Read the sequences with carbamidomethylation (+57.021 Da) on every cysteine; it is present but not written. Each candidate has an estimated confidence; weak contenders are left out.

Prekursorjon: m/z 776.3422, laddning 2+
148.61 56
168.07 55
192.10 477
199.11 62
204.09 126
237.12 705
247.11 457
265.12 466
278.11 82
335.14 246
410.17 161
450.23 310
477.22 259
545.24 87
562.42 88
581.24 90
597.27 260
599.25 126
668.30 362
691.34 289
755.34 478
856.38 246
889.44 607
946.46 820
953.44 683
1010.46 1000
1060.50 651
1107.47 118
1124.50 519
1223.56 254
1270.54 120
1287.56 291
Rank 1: YTYNGPTSAM[+15.9949]SSRT
Est. probability: 99%
Mods: oxidation on M10
Formula: C64H98N18O25S
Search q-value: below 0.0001
Organism: Mus musculus
Precursor neutral mass: 1550.670 Da
Residues the ladder does not order: Y1-T2, S11-T14
Annotation: 199.11: internal PT | 237.12: a2 | 247.11: b2-H2O | 265.12: b2 | 278.11: internal YN | 335.14: internal YNG | 410.17: b3-H2O | 450.23: y4 | 477.22: y9 2+ | 581.24: b5-H2O | 597.27: y5 | 599.25: b5 | 668.30: y6 | 691.34: y7-CH4SO | 755.34: y7 | 856.38: y8 | 889.44: y9-CH4SO | 946.46: y10-CH4SO | 953.44: y9 | 1010.46: y10 | 1060.50: y11-CH4SO | 1107.47: y11-NH3 | 1124.50: y11 | 1223.56: y12-CH4SO | 1270.54: y12-NH3 | 1287.56: y12

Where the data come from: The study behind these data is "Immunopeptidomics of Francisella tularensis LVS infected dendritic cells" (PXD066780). Digestion protocol: none (no protease). Measurements were performed with Q Exactive as the instrument.